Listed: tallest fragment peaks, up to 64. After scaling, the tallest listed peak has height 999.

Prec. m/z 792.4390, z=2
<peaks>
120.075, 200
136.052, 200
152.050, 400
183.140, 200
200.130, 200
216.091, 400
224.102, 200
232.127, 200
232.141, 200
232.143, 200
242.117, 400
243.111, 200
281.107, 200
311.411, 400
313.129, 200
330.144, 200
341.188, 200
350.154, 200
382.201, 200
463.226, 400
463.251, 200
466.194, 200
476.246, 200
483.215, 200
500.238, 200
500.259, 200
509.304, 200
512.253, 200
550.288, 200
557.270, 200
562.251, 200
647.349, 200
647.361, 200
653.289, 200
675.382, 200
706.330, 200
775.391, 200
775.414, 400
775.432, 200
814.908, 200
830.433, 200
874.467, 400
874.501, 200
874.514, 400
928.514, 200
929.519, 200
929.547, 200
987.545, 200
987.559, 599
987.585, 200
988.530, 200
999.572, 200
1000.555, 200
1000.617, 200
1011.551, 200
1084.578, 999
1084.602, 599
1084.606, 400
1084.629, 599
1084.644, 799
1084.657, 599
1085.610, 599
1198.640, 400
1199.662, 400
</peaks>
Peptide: LGNTNPLVQALNSSR (prob. 99%)
Elemental formula: C66H114N22O23
Monoisotopic mass: 1582.8427 Da
Precursor mass error: +13.1 ppm
Share of listed intensity explained: 17%
Source protein: RCK N-terminal domain-containing protein (CHLRE_04g220200v5, A0A2K3DU70)
Position in protein: 100-114
Organism: Chlamydomonas reinhardtii
Measured neutral mass: 1582.863 Da
What each peak is:
m/z 463.23: y4
m/z 483.22: b5-NH3
m/z 500.24: b5
m/z 647.35: y6
m/z 775.41: y7
m/z 874.47: y8
m/z 987.56: y9
m/z 1084.61: y10
m/z 1198.64: y11

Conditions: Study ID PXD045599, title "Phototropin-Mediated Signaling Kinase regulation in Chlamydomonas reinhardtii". Organism of origin: Chlamydomonas reinhardtii. Protease: trypsin. The instrument used was TripleTOF 5600.